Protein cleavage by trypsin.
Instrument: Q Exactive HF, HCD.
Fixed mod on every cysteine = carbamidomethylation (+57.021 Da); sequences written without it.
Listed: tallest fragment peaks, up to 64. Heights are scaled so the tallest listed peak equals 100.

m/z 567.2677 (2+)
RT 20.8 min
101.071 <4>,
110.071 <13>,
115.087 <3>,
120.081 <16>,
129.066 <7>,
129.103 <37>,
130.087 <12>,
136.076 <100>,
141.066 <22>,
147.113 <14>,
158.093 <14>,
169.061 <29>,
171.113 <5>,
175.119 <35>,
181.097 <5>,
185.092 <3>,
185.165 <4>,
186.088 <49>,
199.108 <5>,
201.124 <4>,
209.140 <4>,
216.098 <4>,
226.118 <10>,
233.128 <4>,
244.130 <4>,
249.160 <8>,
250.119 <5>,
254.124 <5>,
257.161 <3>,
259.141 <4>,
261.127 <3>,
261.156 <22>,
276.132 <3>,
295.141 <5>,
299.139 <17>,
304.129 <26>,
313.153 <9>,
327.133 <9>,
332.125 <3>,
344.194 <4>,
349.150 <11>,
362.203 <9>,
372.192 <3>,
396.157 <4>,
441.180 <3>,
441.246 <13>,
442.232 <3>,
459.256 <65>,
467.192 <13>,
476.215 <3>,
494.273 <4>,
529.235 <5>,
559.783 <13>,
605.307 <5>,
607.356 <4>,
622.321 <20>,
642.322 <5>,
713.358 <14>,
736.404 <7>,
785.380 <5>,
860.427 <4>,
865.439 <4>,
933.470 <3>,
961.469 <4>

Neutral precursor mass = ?
The expression (m/z − 1.00728) × 2 evaluates to 1132.521 Da.

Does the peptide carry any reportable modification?
No modification to report.

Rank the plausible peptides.
#1 ANYYYPTNK, 99%

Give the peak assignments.
y1-H2O	129.10
y1-NH3	130.09
immonium Y	136.08
y1	147.11
a2	158.09
b2-NH3	169.06
int(PT-CO)	171.11
int(PT-H2O)	181.10
b2	186.09
int(PT)	199.11
int(TN)	216.10
y2-NH3	244.13
y2	261.16
int(PTN-H2O)	295.14
int(YY-CO)	299.14
int(PTN)	313.15
int(YY)	327.13
b3-NH3	332.13
y3-H2O	344.19
b3	349.15
y3	362.20
int(NYY)	441.18
y4-H2O	441.25
y4-NH3	442.23
y4	459.26
int(YPTN)	476.22
y5	622.32
y6	785.38

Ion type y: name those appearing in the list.
y1, y2, y3, y4, y5 and y6.

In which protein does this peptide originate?
Uncharacterized protein (PTTT1_LOCUS29836, A0A8J9SYU9), residues 107 to 115.

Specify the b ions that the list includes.
b2 and b3.

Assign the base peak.
m/z 136.076 = immonium Y; the immonium ion of tyrosine.